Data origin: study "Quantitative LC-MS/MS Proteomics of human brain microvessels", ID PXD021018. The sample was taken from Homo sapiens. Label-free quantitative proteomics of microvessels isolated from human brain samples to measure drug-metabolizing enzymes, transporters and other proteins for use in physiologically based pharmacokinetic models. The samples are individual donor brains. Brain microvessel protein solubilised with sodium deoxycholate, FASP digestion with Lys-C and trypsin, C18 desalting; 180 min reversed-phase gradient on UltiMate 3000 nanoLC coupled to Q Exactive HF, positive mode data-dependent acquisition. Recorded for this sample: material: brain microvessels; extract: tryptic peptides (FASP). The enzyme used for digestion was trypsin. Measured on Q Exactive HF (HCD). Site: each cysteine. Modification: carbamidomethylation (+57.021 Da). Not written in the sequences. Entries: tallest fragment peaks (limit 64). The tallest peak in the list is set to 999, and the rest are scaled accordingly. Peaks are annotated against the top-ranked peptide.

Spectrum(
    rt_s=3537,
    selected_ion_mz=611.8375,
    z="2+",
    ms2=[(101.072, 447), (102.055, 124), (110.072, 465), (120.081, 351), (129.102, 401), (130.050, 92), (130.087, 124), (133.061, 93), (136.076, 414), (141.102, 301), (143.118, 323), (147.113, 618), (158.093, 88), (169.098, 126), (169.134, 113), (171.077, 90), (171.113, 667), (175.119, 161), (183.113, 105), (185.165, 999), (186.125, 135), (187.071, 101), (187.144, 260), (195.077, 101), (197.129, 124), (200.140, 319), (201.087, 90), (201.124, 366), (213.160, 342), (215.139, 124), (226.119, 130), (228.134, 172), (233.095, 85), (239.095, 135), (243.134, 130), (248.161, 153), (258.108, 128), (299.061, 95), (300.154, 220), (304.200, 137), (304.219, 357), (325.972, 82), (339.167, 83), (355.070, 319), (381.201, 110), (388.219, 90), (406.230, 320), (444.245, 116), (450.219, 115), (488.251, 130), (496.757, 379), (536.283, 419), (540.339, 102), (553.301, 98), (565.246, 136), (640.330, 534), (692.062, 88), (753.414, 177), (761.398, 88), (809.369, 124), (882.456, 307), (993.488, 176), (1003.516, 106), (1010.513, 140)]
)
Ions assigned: 147.113 y1; 248.161 y2; 406.230 y4; 553.301 y5; 640.330 y6; 753.414 y7; 882.456 y8; 1010.513 y9; 213.160 b2; 129.102 y1-H2O; 130.087 y1-NH3; 388.219 y4-H2O; 993.488 y9-NH3; 496.757 y9-H2O(2+); 185.165 a2; 101.072 imm(Q); 102.055 imm(E); 120.081 imm(F)
Sequence: LVQEISFGTTK (0.99)
Elemental formula: C55H91N13O18
Mass error: -0.0 ppm
Bonds covered: 8 of 10
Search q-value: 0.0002
Source protein: T-complex protein 1 subunit epsilon (CCT5, P48643)
Measured neutral mass: 1221.660 Da
Stretches of unproven order: L1-V2, G8-T9